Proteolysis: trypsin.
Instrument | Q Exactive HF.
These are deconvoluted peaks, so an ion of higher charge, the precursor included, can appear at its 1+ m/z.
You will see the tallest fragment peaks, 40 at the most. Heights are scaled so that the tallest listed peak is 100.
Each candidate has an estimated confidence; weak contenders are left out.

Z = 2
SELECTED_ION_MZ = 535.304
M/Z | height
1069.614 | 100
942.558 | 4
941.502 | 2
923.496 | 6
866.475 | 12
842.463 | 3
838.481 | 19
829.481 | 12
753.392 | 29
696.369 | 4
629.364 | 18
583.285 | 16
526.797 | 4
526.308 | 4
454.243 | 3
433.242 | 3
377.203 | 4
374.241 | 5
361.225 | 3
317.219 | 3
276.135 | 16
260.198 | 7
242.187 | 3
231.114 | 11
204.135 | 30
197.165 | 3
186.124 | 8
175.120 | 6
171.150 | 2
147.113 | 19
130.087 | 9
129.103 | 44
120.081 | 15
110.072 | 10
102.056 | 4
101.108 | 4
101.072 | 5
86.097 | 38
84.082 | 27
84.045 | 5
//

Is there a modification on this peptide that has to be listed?
No, nothing to report.

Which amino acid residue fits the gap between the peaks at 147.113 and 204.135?
Peak-to-peak difference 57.022; matches glycine (G), residue mass 57.021.

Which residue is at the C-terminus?
It is lysine (K).

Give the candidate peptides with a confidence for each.
- RAPEEIGIGK (firm)

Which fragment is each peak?
y1 147.11
y2 204.14
y3 317.22
y4 374.24
y8 842.46
b4 454.24
b5 583.29
b6 696.37
b7 753.39
b7²⁺ 377.20
b8 866.48
b9 923.50
y1-H2O 129.10
y1-NH3 130.09
y2-H2O 186.12
a8 838.48
prec-NH3²⁺ 526.80
imm(E-H2O) 84.05
imm(K-NH3) 84.08
imm(L/I) 86.10
imm(K) 101.11
imm(E) 102.06

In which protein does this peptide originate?
ATP-grasp domain-containing protein (SRIMR7_39975, A0ABY3ZES8), residues 190 to 199.

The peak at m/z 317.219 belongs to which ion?
m/z 317.219 is assigned as y3, that is, the last 3 residues (IGK), charge 1+.